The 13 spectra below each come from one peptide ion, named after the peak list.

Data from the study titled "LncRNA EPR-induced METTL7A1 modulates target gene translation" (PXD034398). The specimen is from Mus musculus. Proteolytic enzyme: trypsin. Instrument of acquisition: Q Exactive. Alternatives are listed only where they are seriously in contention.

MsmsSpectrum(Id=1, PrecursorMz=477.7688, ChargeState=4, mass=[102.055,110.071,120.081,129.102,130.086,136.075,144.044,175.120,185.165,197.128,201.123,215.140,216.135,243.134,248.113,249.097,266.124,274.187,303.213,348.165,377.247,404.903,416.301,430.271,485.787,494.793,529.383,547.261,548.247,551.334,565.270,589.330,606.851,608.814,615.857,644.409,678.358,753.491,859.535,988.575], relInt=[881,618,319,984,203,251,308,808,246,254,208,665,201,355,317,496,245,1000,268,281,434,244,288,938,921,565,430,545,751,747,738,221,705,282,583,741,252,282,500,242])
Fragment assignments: [(102.055, "imm(E)"), (110.071, "imm(H)"), (175.120, "y1"), (215.140, "internal IE-CO"), (216.135, "internal SK"), (243.134, "internal IE"), (248.113, "b2-H2O"), (249.097, "b2-NH3"), (266.124, "b2"), (303.213, "y2"), (348.165, "b3-NH3"), (416.301, "y3"), (430.271, "y7(2+)"), (485.787, "y8-H2O(2+)"), (494.793, "y8(2+)"), (529.383, "y4"), (547.261, "b5-H2O"), (548.247, "b5-NH3"), (551.334, "y9(2+)"), (565.270, "b5"), (606.851, "y10-H2O(2+)"), (615.857, "y10(2+)"), (644.409, "y5"), (678.358, "b6"), (859.535, "y7"), (988.575, "y8")]
Sequences that fit:
1. QHVEAIELESKDLLKR (confidence 99%)

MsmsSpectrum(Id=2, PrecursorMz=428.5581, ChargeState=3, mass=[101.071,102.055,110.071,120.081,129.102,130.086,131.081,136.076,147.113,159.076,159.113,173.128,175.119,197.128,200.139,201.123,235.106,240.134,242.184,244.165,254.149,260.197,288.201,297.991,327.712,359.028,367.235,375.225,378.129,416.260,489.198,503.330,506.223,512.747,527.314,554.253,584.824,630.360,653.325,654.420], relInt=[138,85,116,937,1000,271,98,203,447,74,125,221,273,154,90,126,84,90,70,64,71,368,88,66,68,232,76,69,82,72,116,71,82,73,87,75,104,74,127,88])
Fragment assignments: [(101.071, "imm(Q)"), (120.081, "imm(F)"), (129.102, "y1-H2O"), (130.086, "y1-NH3"), (147.113, "y1"), (242.184, "y2-H2O"), (260.197, "y2"), (375.225, "y3"), (378.129, "internal FDD"), (489.198, "b4-NH3"), (506.223, "b4")]
Sequences that fit:
1. KFDDFQKDLK (confidence 90%)

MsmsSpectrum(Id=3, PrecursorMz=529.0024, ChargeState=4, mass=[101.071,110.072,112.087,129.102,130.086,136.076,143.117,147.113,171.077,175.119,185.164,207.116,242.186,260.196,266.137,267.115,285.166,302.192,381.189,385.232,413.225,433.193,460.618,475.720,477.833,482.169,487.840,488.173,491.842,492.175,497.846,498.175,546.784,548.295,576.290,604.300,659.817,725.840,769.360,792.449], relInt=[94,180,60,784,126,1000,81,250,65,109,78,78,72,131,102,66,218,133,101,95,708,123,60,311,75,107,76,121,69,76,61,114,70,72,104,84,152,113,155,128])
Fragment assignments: [(101.071, "imm(Q)"), (110.072, "imm(H)"), (112.087, "imm(R-NH3)"), (129.102, "y1-H2O"), (130.086, "y1-NH3"), (136.076, "imm(Y)"), (147.113, "y1"), (207.116, "b3(2+)"), (242.186, "y2-H2O"), (260.196, "y2"), (285.166, "b2"), (385.232, "a3"), (413.225, "b3"), (546.784, "y9(2+)"), (548.295, "a4"), (576.290, "b4"), (604.300, "y10(2+)"), (659.817, "y11-NH3(2+)"), (725.840, "y12(2+)"), (769.360, "y13(2+)"), (792.449, "y7")]
Sequences that fit:
1. RQQYSDQDYHSSTEKLK (confidence 99%)

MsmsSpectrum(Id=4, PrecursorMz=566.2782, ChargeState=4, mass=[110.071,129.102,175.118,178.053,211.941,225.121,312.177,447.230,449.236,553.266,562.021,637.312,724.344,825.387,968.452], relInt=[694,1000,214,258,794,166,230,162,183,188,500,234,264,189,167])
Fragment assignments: [(110.071, "imm(H)"), (175.118, "y1"), (225.121, "y3(2+)"), (312.177, "y2"), (447.230, "b8-NH3(2+)"), (449.236, "y3"), (562.021, "parent-NH3(4+)"), (637.312, "y5"), (724.344, "y6"), (825.387, "y7")]
Sequences that fit:
1. KAQSTEKHQEQAATSSTHHR (confidence 90%)

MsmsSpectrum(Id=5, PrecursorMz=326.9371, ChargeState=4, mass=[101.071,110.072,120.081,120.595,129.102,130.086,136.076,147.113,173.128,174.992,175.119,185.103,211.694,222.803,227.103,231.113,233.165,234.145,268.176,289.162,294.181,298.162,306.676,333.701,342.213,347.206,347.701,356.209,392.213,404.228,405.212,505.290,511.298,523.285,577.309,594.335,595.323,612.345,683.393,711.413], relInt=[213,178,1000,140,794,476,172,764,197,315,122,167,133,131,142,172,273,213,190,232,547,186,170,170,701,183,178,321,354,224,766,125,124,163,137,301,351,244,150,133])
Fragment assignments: [(101.071, "imm(Q)"), (120.081, "imm(F)"), (129.102, "y1-H2O"), (130.086, "y1-NH3"), (147.113, "y1"), (227.103, "internal PE"), (268.176, "b2-NH3"), (294.181, "y2"), (298.162, "b5-NH3(2+)"), (306.676, "b5(2+)"), (347.701, "b6-NH3(2+)"), (356.209, "b6(2+)"), (404.228, "y3-H2O"), (405.212, "y3-NH3"), (511.298, "b4"), (523.285, "y4"), (595.323, "b5-NH3"), (612.345, "b5"), (711.413, "b6")]
Sequences that fit:
1. KRPETVATQFK (confidence 99%)

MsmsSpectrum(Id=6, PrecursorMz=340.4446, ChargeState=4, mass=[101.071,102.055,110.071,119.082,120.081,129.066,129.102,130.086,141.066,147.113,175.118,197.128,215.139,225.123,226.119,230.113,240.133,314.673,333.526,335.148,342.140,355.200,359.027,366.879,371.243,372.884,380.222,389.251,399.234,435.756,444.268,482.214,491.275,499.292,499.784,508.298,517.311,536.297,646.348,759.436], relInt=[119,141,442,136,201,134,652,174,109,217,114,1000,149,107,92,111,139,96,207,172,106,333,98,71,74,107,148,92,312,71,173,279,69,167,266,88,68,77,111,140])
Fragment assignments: [(101.071, "imm(Q)"), (102.055, "a1"), (129.102, "y1-H2O"), (130.086, "y1-NH3"), (147.113, "y1"), (215.139, "a2"), (225.123, "b2-H2O"), (314.673, "y5-H2O(2+)"), (371.243, "y3-H2O"), (372.884, "y9(3+)"), (380.222, "y6(2+)"), (389.251, "y3"), (435.756, "y7-NH3(2+)"), (444.268, "y7(2+)"), (499.292, "y8-H2O(2+)"), (499.784, "y8-NH3(2+)"), (508.298, "y8(2+)"), (517.311, "y4"), (646.348, "y5"), (759.436, "y6")]
Sequences that fit:
1. ELTQKLEQNKK (confidence 99%)

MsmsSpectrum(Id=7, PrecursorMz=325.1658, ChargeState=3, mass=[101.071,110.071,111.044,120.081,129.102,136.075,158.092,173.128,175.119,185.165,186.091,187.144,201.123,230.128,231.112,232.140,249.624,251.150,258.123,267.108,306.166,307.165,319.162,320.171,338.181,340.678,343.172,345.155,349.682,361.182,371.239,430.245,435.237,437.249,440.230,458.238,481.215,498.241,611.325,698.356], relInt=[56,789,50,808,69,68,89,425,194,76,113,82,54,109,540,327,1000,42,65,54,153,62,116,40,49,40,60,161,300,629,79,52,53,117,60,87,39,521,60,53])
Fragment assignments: [(101.071, "a1"), (110.071, "imm(H)"), (120.081, "imm(F)"), (158.092, "y1-NH3"), (173.128, "internal SL-CO"), (175.119, "y1"), (201.123, "internal SL"), (232.140, "y2"), (249.624, "y4(2+)"), (251.150, "internal LH"), (258.123, "b2-H2O"), (267.108, "internal HE"), (306.166, "y5(2+)"), (319.162, "parent-H2O(3+)"), (320.171, "internal SLH-H2O"), (338.181, "internal SLH"), (340.678, "y6-H2O(2+)"), (343.172, "y3-H2O"), (345.155, "b3-H2O"), (349.682, "y6(2+)"), (361.182, "y3"), (458.238, "b4-H2O"), (481.215, "y4-NH3"), (498.241, "y4"), (611.325, "y5"), (698.356, "y6")]
Sequences that fit:
1. QFSLHEGR (confidence 99%)

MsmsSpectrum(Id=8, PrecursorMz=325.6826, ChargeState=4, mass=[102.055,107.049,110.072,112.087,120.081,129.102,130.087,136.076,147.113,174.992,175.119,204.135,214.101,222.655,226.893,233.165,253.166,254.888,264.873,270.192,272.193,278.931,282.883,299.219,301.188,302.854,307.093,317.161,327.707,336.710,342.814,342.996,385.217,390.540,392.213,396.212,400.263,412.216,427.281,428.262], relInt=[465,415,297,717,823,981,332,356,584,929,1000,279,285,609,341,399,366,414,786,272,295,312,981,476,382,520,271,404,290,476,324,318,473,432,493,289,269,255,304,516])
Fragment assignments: [(102.055, "imm(E)"), (112.087, "imm(R-NH3)"), (175.119, "y1"), (222.655, "y3(2+)"), (253.166, "b2-NH3"), (270.192, "b2"), (272.193, "y4(2+)"), (327.707, "y5-H2O(2+)"), (336.710, "y5(2+)"), (385.217, "b3"), (396.212, "y9(3+)"), (427.281, "y3-NH3")]
Sequences that fit:
1. LRDENEVLRR (confidence 99%)

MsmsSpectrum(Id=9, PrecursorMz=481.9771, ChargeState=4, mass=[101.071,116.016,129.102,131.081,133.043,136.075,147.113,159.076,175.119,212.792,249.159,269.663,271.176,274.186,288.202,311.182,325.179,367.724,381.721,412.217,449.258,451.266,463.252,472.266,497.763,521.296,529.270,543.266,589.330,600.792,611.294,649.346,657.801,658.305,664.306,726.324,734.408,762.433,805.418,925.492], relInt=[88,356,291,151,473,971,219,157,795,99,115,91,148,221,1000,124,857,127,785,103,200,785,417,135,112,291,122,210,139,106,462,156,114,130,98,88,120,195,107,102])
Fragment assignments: [(101.071, "imm(Q)"), (133.043, "imm(C(cam))"), (136.075, "imm(Y)"), (175.119, "y1"), (271.176, "y2-NH3"), (288.202, "y2"), (325.179, "b5(2+)"), (381.721, "b6(2+)"), (451.266, "y3"), (463.252, "b7(2+)"), (521.296, "b4"), (543.266, "b8(2+)"), (611.294, "y4"), (649.346, "b5"), (657.801, "b10(2+)"), (658.305, "b10(2+) 13C"), (726.324, "y5"), (762.433, "b6"), (925.492, "b7")]
Sequences that fit:
1. IRNHQLYC[Carbamidomethyl]NDC[Carbamidomethyl]YLR (confidence 99%)

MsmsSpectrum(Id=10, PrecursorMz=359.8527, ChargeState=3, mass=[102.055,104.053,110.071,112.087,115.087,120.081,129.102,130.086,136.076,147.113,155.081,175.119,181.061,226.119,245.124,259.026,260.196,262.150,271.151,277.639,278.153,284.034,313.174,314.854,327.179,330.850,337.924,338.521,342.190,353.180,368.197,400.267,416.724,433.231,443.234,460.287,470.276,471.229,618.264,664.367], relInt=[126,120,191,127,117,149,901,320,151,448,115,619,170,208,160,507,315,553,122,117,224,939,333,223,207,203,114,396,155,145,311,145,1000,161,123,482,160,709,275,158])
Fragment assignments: [(102.055, "imm(E)"), (104.053, "imm(M)"), (112.087, "imm(R-NH3)"), (175.119, "y1"), (245.124, "y2-NH3"), (262.150, "y2"), (271.151, "b2"), (338.521, "parent-CH4SO(3+)"), (342.190, "b3"), (443.234, "a4"), (460.287, "y4"), (471.229, "b4"), (618.264, "b5")]
Sequences that fit:
1. NRAEM[Oxidation]VVSR (confidence 99%)

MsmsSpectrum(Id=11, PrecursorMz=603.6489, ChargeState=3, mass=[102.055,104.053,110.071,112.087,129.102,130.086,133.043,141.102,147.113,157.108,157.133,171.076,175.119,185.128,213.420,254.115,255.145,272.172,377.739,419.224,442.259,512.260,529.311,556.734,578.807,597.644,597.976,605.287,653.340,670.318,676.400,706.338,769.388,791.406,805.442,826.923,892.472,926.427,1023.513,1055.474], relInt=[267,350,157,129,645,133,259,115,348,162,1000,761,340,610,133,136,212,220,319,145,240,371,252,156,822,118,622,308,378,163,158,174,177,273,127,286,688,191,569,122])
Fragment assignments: [(102.055, "imm(E)"), (112.087, "imm(R-NH3)"), (157.108, "y1-H2O"), (175.119, "y1"), (255.145, "y2-NH3"), (272.172, "y2"), (377.739, "y7(2+)"), (442.259, "y8(2+)"), (578.807, "y11(2+)"), (597.644, "parent-H2O(3+)"), (597.976, "parent-NH3(3+)"), (653.340, "b7"), (670.318, "b14(2+)"), (769.388, "b16(2+)"), (791.406, "y16(2+)"), (826.923, "y17(2+)"), (926.427, "b10"), (1055.474, "b11")]
Sequences that fit:
1. RAPAAADSGEEAGRVVPR (confidence 90%)

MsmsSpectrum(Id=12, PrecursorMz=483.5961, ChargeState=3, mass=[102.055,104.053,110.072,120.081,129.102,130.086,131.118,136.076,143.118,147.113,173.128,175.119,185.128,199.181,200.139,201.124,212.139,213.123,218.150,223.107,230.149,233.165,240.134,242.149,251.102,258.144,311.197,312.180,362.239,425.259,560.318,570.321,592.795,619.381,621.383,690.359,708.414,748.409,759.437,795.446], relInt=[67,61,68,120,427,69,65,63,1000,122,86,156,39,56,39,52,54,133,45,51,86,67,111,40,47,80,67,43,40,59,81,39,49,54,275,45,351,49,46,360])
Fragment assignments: [(102.055, "imm(E)"), (104.053, "imm(M)"), (129.102, "y1-H2O"), (130.086, "y1-NH3"), (147.113, "y1"), (200.139, "b2"), (212.139, "b4-H2O(2+)"), (362.239, "y3"), (570.321, "b5"), (619.381, "y6"), (748.409, "y7")]
Sequences that fit:
1. AKLQEMESAVKSK (confidence 90%)

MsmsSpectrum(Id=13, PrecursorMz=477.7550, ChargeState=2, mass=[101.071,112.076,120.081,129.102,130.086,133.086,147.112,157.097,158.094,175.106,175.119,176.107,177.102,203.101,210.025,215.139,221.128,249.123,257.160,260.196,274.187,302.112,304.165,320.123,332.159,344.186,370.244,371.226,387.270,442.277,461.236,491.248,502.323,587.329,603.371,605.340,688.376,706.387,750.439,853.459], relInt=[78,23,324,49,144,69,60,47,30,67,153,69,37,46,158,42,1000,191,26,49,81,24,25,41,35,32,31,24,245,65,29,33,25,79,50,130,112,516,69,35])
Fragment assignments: [(120.081, "imm(F)"), (129.102, "y1-H2O"), (130.086, "y1-NH3"), (147.112, "y1"), (221.128, "a2"), (249.123, "b2"), (688.376, "y6-H2O"), (706.387, "y6"), (853.459, "y7")]
Sequences that fit:
1. TFPHPIDK (confidence 85%)
2. none of these (confidence 15%)